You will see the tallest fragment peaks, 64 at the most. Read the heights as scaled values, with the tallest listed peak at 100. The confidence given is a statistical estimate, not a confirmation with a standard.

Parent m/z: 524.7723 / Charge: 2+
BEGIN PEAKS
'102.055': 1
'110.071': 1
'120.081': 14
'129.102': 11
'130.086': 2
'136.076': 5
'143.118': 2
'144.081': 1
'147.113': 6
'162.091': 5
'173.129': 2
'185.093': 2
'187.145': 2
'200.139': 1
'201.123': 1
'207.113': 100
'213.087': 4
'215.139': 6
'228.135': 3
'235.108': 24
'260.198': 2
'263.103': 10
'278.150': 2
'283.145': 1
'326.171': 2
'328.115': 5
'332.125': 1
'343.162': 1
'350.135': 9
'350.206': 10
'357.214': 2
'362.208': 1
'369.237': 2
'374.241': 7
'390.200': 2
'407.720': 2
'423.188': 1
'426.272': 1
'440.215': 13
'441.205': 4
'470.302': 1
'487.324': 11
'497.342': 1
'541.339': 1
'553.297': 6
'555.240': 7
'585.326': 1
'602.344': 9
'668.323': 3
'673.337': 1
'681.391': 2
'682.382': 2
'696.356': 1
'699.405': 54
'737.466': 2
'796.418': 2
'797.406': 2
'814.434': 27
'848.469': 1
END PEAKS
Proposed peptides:
* SFDPDLNIK - 99%
Monoisotopic mass: 1047.5237 Da | Bond coverage: 6 of 8 | Source protein: Cobyrinic acid a,c-diamide synthase:Cobyrinic acid a,c-diamide synthase CbiA (cbiA, Q6LX74) | Location: 38-46 | Taxon: Methanococcus maripaludis | Observed mass: 1047.530 Da
Fragment annotation: 147.113 y1, 260.198 y2, 374.241 y3, 487.324 y4, 699.405 y6, 350.206 y6 2+, 814.434 y7, 407.720 y7 2+, 235.108 b2, 350.135 b3, 129.102 y1-H2O, 130.086 y1-NH3, 357.214 y3-NH3, 470.302 y4-NH3, 585.326 y5-NH3, 681.391 y6-H2O, 682.382 y6-NH3, 796.418 y7-H2O, 797.406 y7-NH3, 332.125 b3-H2O, 207.113 a2, 185.093 internal-DP-CO, 200.139 internal-LN-CO, 213.087 internal-DP, 228.135 internal-LN, 263.103 internal-FD, 326.171 internal-PDL, 328.115 internal-DPD, 343.162 internal-DLN, 440.215 internal-PDLN, 553.297 internal-PDLNI, 120.081 imm F

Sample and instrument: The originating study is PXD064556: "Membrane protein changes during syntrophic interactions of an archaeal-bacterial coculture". The study's record names Nitratidesulfovibrio vulgaris str. Hildenborough and Methanococcus maripaludis S2. Sample conditions: treatment: monoculture; material: whole cells; medium: CCMA medium, anaerobic, 37 °C; time: stationary phase. The sample was digested using trypsin. Acquisition details: instrument Orbitrap Exploris 480, fragmentation HCD.